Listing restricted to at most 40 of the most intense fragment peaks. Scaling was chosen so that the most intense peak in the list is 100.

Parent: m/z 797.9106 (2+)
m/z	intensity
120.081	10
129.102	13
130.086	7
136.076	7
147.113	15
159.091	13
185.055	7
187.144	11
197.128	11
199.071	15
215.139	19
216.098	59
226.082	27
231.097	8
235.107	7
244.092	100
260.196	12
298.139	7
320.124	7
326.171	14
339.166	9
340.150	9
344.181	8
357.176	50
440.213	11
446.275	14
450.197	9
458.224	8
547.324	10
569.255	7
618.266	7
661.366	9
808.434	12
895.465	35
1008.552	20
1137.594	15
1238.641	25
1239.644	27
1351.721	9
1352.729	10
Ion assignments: imm(F) at 120.081, y1-H2O at 129.102, y1-NH3 at 130.086, y1 at 147.113, imm(W) at 159.091, internal LT-CO at 187.144, internal LT-H2O at 197.128, internal LT at 215.139, a2 at 216.098, b2-H2O at 226.082, internal TE at 231.097, internal SF at 235.107, b2 at 244.092, y2 at 260.196, internal ELT-H2O at 326.171, b3-H2O at 339.166, b3-NH3 at 340.150, internal ELT at 344.181, b3 at 357.176, b4-H2O at 440.213, y3 at 446.275, internal SFNT at 450.197, b4 at 458.224, y4 at 547.324, b5-H2O at 569.255, y5 at 661.366, y6 at 808.434, y7 at 895.465, y8 at 1008.552, y9 at 1137.594, y10 at 1238.641, y10 iso1 at 1239.644, y11 at 1351.721, y11 iso1 at 1352.729
Top candidate: NELTEISFNTWIK - 0.99
Modified residues: none; Bonds covered: 11 of 12; Protein's organism: Acetivibrio thermocellus; Precursor neutral mass: 1593.807 Da

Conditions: Recorded for this sample: organism: SEM1b microbial consortium (Ruminiclostridium thermocellum, Coprothermobacter proteolyticus, Methanothermobacter thermautotrophicus and others); material: cells from culture; medium: spruce cellulose medium; time: 18 h. Protease used: trypsin. The instrument in this experiment was Q Exactive; ions were fragmented by HCD.